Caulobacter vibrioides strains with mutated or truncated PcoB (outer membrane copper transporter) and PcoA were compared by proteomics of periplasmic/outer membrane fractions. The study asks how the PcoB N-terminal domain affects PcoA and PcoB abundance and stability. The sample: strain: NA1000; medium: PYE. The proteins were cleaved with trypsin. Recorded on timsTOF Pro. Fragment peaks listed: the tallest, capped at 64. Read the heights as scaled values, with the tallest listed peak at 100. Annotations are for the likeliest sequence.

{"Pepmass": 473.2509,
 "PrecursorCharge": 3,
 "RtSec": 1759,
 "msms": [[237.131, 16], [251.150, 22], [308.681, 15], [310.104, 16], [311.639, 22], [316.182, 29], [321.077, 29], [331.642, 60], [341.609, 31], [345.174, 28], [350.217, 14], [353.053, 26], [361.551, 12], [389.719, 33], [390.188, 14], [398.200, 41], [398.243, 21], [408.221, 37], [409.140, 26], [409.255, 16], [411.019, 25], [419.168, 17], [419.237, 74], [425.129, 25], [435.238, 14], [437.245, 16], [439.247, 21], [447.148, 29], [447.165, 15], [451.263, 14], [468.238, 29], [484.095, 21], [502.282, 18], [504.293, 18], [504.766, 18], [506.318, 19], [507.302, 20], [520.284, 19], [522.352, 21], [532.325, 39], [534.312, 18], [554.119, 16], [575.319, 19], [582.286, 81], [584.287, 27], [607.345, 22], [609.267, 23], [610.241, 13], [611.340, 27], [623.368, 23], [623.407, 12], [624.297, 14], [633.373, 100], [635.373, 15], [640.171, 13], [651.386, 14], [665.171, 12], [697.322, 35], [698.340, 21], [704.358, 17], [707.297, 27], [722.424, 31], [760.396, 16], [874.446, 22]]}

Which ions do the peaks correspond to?
237.131 is b2, 350.217 is b3, 398.200 is y3, 409.255 is a4, 419.237 is b4-H2O, 437.245 is b4, 451.263 is internal-HLSL, 532.325 is b5-H2O, 582.286 is y5, 633.373 is b6-H2O, 651.386 is b6, 722.424 is b7

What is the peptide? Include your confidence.
VHLSLTANPSHLE, 99%

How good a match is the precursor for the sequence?
The error is -3.7 ppm relative to the theoretical m/z of 473.2527.

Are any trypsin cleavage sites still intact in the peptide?
Count: 0.

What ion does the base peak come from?
The ion b6-H2O accounts for m/z 633.373: the first 6 residues (VHLSLT), charge 1+ after loss of water.